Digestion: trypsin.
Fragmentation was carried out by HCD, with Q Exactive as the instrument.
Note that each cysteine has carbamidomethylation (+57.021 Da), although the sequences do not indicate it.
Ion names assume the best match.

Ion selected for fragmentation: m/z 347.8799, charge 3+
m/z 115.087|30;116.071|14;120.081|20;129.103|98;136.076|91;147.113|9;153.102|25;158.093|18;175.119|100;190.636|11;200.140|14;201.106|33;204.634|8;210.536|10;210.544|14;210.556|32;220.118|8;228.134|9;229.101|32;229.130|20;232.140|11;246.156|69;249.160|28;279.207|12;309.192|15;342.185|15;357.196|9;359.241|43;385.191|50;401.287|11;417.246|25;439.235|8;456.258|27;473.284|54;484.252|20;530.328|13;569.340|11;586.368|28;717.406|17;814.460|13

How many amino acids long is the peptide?
Residues: 9.

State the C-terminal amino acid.
It is arginine (R).

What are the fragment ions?
158.09: y1-NH3 | 175.12: y1 | 229.13: y2-NH3 | 246.16: y2 | 342.19: internal PML | 357.20: internal KPM | 359.24: y3 | 439.24: b4-NH3 | 473.28: y4 | 586.37: y5 | 717.41: y6 | 814.46: y7

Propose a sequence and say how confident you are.
* VKPMLNIAR: 0.99

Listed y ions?
y1, y2, y3, y4, y5, y6 and y7.

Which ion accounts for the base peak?
At m/z 175.119: y1, corresponding to the last residue (R), charge 1+.